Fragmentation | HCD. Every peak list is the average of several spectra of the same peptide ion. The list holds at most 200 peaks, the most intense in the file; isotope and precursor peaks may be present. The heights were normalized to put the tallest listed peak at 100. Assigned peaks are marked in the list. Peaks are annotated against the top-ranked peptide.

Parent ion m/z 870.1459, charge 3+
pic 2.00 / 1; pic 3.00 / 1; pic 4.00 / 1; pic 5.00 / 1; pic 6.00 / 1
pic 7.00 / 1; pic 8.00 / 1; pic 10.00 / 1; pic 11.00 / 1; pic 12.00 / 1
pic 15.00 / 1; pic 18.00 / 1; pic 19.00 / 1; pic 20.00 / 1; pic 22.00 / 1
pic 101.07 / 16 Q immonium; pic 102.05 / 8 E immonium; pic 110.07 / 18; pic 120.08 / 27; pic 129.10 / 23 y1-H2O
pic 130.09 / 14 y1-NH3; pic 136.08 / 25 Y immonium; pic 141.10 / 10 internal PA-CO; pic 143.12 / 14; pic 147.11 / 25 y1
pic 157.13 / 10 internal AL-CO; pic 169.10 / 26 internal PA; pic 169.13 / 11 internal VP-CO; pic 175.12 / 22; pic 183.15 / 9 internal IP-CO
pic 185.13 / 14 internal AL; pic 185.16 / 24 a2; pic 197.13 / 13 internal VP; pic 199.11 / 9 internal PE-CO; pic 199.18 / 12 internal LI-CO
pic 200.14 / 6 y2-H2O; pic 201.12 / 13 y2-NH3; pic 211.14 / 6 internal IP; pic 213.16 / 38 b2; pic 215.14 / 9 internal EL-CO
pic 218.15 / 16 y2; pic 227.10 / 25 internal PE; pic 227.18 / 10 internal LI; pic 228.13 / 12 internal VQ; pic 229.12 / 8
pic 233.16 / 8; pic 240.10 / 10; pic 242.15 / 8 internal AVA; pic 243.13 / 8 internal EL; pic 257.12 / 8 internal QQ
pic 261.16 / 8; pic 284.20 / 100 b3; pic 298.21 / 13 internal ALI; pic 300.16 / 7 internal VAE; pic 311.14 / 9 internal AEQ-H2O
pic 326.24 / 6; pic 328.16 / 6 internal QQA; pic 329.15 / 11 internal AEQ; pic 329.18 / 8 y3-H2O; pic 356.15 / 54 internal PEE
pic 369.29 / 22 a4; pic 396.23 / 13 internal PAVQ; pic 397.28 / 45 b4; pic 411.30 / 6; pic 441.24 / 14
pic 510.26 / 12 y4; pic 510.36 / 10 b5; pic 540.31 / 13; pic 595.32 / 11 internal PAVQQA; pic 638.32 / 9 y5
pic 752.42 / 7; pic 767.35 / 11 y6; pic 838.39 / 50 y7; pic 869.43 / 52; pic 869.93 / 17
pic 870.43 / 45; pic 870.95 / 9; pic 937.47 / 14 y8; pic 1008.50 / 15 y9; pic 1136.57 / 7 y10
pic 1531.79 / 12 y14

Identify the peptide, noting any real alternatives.
IVALIPEELVPAVQQAVAEQYEAK
Conf.: 0.99
Other contenders: none

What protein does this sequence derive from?
Galactokinase (galK, P0A6T3), residues 340 to 363.